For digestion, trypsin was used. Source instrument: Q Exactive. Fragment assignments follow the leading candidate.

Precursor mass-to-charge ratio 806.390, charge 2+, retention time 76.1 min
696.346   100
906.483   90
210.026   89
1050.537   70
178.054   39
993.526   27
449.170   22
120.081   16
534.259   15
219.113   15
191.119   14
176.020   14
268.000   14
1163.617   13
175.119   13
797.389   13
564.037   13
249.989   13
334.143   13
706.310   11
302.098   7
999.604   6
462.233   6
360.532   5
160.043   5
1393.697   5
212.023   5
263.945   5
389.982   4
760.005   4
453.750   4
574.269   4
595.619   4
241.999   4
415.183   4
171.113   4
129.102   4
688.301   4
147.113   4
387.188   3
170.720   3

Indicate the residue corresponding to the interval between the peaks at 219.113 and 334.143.
They sit 115.030 apart, and that matches aspartate (D) (residue mass 115.027).

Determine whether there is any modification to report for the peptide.
Negative.

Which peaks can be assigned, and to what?
immonium F 120.08
int. LG 171.11
y1 175.12
a2 191.12
b2 219.11
int. ADD 302.10
b3 334.14
int. ADDL 415.18
b4 449.17
y8++ 453.75
y4 462.23
b7-H2O 688.30
y6 696.35
b7 706.31
precursor-H2O++ 797.39
y8 906.48
y9 993.53
y10 1050.54
y11 1163.62
y13 1393.70

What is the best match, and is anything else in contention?
FADDLGSPIPHSAER
Probability correct: 99%

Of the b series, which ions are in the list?
b2, b3, b4 and b7.

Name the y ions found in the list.
y1, y4, y6, y8, y9, y10, y11 and y13.